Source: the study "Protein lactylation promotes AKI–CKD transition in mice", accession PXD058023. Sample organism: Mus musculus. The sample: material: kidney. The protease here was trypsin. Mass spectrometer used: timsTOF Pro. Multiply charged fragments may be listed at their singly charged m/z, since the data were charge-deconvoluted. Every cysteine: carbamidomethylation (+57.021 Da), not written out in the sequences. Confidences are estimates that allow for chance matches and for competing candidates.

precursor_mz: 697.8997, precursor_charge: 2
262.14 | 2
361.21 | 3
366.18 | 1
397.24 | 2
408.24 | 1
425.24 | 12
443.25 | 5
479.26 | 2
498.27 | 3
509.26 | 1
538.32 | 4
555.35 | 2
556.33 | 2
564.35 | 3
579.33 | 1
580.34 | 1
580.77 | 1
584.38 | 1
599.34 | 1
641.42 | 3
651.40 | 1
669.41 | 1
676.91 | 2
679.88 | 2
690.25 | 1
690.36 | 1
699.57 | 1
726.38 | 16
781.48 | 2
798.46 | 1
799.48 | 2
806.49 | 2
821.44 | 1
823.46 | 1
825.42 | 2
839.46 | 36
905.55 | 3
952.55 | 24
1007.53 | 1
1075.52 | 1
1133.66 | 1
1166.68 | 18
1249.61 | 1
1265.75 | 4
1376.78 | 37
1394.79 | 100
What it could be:
1. EVK(hib)ILEVHVDK (prob. 90%)
PTMs: hydroxyisobutyrylation on K3 | Calculated mass: 1393.7817 Da | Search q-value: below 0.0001 | Protein: DnaJ homolog subfamily A member 2 (Dnaja2, Q9QYJ0) | Location: 213-223 | Residues whose order the peaks leave open: D10-K11
Annotated peaks: {"262.14": "y2", "361.21": "y3", "366.18": "EVH internal", "425.24": "b3-H2O", "443.25": "b3", "498.27": "y4", "538.32": "b4-H2O", "556.33": "b4", "579.33": "y5-H2O", "641.42": "a5", "651.40": "b5-H2O", "669.41": "b5", "726.38": "y6", "798.46": "b6", "821.44": "y7-H2O", "839.46": "y7", "952.55": "y8", "1133.66": "b9", "1166.68": "y9", "1265.75": "y10", "1394.79": "precursor"}